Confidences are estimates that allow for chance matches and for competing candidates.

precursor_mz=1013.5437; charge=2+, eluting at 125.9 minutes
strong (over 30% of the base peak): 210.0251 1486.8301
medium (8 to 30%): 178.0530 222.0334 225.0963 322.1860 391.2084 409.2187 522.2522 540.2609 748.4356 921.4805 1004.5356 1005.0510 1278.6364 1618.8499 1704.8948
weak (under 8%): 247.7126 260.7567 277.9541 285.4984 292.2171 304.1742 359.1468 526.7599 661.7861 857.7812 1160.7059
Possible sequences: {"ALHSMPGKEVLDLISPRY": "90%"}
Formula: C91H148N24O26S; Precursor error: +0.6 ppm; Bond coverage: 5 of 17; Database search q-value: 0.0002; Neutral mass: 2025.073 Da; Residues whose order the peaks leave open: A1-L2, P6-D12, L13-Y18
Assigned peaks: 225.0963 = int(HS), 304.1742 = b3-H2O, 322.1860 = b3, 391.2084 = b4-H2O, 409.2187 = b4, 522.2522 = b5-H2O, 540.2609 = b5, 748.4356 = y6, 921.4805 = y16++, 1004.5356 = parent-H2O++, 1278.6364 = b12, 1486.8301 = y13, 1704.8948 = y15

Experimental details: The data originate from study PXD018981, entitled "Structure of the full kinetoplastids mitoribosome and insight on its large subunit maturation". Organisms in this study: Leishmania tarentolae and Trypanosoma cruzi cruzi. Proteolysis: trypsin. The measurements were made on Q Exactive.